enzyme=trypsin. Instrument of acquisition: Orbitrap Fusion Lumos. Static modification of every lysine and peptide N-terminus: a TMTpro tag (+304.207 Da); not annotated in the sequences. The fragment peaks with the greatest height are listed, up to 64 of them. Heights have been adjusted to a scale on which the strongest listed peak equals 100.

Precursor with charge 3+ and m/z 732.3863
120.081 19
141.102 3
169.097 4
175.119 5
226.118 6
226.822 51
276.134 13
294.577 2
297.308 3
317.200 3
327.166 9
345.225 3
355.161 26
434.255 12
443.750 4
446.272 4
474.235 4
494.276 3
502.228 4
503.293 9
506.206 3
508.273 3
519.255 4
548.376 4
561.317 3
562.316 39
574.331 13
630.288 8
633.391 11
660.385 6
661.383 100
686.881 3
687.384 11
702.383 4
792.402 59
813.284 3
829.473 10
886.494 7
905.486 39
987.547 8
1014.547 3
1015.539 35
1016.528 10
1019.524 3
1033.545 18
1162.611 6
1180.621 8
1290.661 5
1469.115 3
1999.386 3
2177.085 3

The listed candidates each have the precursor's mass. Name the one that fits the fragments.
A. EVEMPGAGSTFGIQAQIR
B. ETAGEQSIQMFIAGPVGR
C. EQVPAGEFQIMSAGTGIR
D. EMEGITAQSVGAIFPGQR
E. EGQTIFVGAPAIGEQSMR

Option C, EQVPAGEFQIMSAGTGIR. The number of matched b and y ions is 2 for A, 4 for B, 17 for C, 2 for D and 2 for E.

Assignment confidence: 0.99
Peak labels: 175.119 y1; 345.225 y3; 446.272 y4; 503.293 y5; 574.331 y6; 792.402 y8; 905.486 y9; 1033.545 y10; 1180.621 y11; 434.255 b1; 562.316 b2; 661.383 b3; 829.473 b5; 886.494 b6; 1015.539 b7; 1162.611 b8; 1290.661 b9; 1016.528 y10-17; 508.273 y10-18^2; 633.391 a3; 987.547 a7; 141.102 internal PA-28; 169.097 internal PA; 226.118 internal PAG; 276.134 internal FQ; 355.161 internal PAGE; 502.228 internal PAGEF; 630.288 internal PAGEFQ; 120.081 imm F